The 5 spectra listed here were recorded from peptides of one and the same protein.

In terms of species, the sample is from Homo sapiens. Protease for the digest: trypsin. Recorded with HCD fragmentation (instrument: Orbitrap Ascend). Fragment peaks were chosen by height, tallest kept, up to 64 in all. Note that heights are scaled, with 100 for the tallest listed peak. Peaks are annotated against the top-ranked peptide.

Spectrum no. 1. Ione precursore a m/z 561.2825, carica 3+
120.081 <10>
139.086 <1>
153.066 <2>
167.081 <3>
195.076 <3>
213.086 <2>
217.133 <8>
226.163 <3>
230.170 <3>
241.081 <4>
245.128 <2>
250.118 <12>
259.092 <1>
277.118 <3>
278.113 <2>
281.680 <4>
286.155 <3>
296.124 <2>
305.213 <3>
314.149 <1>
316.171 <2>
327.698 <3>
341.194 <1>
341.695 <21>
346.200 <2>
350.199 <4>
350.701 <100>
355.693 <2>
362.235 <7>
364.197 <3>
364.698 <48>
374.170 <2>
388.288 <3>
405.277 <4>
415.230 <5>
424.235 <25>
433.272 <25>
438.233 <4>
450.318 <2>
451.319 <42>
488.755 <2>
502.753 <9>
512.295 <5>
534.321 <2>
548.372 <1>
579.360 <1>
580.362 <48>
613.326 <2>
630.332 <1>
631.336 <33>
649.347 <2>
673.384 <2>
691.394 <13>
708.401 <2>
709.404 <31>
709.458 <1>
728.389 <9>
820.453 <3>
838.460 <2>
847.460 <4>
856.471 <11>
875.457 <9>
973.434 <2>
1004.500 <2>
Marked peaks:
immonium F	120.081
int(PF-CO)	217.133
y1²⁺	226.163
int(EE-H2O)	241.081
int(PF)	245.128
int(EE)	259.092
int(FE)	277.118
y2-H2O²⁺	281.680
cleaved tag	305.213
y3-H2O²⁺	346.200
b1	362.235
int(PFE)	374.170
a2	405.277
b2	433.272
y1	451.319
a3	534.321
y2	580.362
b4-H3PO4	631.336
y3-H2O	691.394
y3	709.404
b5-H3PO4	728.389
y4-H2O	838.460
y4	856.471
b6-H3PO4	875.457
b6	973.434
b7-H3PO4	1004.500
Leading candidate: [TMTpro]-GAES[Phospho]PFEEK[TMTpro]
Estimated confidence: firm, 99%

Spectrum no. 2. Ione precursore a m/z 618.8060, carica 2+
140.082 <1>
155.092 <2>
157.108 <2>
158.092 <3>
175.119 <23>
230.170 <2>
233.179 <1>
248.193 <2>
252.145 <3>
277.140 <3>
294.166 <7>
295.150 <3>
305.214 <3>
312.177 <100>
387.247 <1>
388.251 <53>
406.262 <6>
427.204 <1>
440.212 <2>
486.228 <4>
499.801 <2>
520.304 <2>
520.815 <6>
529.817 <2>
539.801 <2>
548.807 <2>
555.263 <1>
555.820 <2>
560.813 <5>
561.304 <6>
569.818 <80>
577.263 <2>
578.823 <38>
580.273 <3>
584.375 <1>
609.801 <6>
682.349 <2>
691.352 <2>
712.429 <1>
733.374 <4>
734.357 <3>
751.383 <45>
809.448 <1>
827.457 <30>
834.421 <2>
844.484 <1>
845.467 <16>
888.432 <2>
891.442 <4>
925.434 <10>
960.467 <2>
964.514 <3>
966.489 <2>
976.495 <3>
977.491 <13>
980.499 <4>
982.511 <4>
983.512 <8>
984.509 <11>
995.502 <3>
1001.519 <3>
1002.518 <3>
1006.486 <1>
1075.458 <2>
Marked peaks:
y1-H2O	157.108
y1-NH3	158.092
y1	175.119
y2-H2O	294.166
y2-NH3	295.150
cleaved tag	305.214
y2	312.177
y3	427.204
int(PVQD)	440.212
b1	486.228
y4	555.263
p-H3PO4²⁺	569.818
b3-H3PO4	584.375
p-H2O²⁺	609.801
b3	682.349
b4-H3PO4	712.429
y6-H2O	733.374
y6-NH3	734.357
y6	751.383
b5-H3PO4	827.457
b5	925.434
b6-H3PO4	964.514
Leading candidate: [TMTpro]-T[Phospho]PVQDHR
Estimated confidence: firm, 99%

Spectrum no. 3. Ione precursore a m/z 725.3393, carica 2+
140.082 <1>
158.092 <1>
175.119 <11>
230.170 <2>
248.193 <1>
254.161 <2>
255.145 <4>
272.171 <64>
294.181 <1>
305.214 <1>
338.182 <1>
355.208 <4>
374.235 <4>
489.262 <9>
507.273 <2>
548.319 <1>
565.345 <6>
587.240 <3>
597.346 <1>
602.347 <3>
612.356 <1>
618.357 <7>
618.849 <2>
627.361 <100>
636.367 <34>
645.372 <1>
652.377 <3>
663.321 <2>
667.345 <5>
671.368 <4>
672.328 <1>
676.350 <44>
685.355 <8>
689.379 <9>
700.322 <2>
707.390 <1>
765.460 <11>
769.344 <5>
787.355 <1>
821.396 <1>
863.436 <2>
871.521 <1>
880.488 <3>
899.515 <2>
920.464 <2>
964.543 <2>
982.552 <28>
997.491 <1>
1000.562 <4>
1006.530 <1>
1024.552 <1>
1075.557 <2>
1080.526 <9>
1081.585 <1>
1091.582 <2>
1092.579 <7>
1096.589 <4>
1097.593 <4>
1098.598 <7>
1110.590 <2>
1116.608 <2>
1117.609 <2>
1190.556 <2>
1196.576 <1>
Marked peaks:
y1-NH3	158.092
y1	175.119
y2-H2O	254.161
y2-NH3	255.145
y2	272.171
cleaved tag	305.214
y3-H3PO4	355.208
b2-H3PO4	489.262
y5-H3PO4	565.345
b2	587.240
b3-H3PO4	602.347
y6-H3PO4	652.377
y5	663.321
a3	672.328
p-H3PO4²⁺	676.350
b4-H3PO4	689.379
b3	700.322
y7-H3PO4	765.460
b4-H2O	769.344
b4	787.355
y7	863.436
y8-H3PO4	880.488
b6-H3PO4	899.515
b6	997.491
b7-H3PO4	1080.526
Leading candidate: [TMTpro]-S[Phospho]DISPLT[Phospho]PR
Estimated confidence: firm, 99%

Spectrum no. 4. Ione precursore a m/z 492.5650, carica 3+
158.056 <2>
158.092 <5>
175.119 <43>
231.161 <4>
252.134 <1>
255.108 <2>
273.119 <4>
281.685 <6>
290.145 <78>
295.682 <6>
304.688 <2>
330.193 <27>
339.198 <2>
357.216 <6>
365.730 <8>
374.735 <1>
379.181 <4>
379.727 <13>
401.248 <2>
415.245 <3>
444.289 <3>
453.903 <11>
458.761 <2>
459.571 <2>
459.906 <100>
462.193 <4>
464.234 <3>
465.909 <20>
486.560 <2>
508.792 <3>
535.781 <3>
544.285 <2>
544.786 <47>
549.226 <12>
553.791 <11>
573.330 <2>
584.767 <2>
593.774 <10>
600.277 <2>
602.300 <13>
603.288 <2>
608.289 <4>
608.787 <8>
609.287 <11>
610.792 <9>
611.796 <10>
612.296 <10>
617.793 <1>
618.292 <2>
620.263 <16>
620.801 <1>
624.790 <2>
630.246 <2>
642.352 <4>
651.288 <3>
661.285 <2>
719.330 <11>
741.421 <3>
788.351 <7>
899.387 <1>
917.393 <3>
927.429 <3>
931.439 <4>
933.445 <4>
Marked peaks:
y1-NH3	158.092
y1	175.119
b1²⁺	231.161
y2-NH3	273.119
y2	290.145
b2²⁺	295.682
b3-H3PO4²⁺	330.193
b3²⁺	379.181
b4-H3PO4²⁺	379.727
b5-H3PO4²⁺	415.245
b6-H3PO4²⁺	458.761
p-H3PO4³⁺	459.906
y4	462.193
b5²⁺	464.234
p-H2O³⁺	486.560
b8-H3PO4²⁺	544.786
y5	549.226
b2-NH3	573.330
b8-H2O²⁺	584.767
b8²⁺	593.774
b9-H3PO4²⁺	602.300
y6	620.263
b9²⁺	651.288
y7	719.330
y8-H3PO4	788.351
y9-H3PO4	917.393
Leading candidate: [TMTpro]-RES[Phospho]VASGDDR
Estimated confidence: firm, 99%

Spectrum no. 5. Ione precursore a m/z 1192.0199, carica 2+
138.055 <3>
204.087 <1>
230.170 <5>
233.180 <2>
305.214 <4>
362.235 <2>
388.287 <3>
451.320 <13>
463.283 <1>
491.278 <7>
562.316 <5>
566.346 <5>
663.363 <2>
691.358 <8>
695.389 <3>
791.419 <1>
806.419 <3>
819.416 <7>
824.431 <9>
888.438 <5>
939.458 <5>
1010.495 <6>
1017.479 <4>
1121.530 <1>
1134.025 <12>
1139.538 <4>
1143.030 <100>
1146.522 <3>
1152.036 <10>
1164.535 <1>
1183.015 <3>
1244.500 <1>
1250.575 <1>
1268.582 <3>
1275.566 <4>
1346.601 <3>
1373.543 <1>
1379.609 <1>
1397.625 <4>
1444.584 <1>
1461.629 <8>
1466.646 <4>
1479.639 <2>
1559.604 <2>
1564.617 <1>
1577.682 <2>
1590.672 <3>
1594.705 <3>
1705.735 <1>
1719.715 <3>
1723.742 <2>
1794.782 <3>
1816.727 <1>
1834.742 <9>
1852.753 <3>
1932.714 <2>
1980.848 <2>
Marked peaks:
cleaved tag	305.214
b1	362.235
y1	451.320
a2	463.283
b2	491.278
b3	562.316
y2	566.346
a4	663.363
b4	691.358
y3	695.389
a5	791.419
y4-H2O	806.419
b5	819.416
y4	824.431
b6-H3PO4	888.438
y5	939.458
y6	1010.495
b7-H3PO4	1017.479
y7-H2O	1121.530
y7	1139.538
p-H3PO4²⁺	1143.030
b8-H3PO4	1146.522
p-H2O²⁺	1183.015
b8	1244.500
y8-H2O	1250.575
y8	1268.582
b9-H3PO4	1275.566
b10-H3PO4	1346.601
b9	1373.543
y9-H2O	1379.609
y9	1397.625
b10	1444.584
b11-H3PO4	1461.629
y10-H3PO4	1466.646
b11	1559.604
y10	1564.617
b12-H3PO4	1590.672
y11-H3PO4	1594.705
b13-H3PO4	1719.715
y12-H3PO4	1723.742
y13-H3PO4	1794.782
b14-H3PO4	1834.742
b14	1932.714
Leading candidate: [TMTpro]-GEAEQS[Phospho]EEEADEEDK[TMTpro]
Estimated confidence: firm, 99%

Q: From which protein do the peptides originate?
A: Microtubule-associated protein 1B (MAP1B, P46821).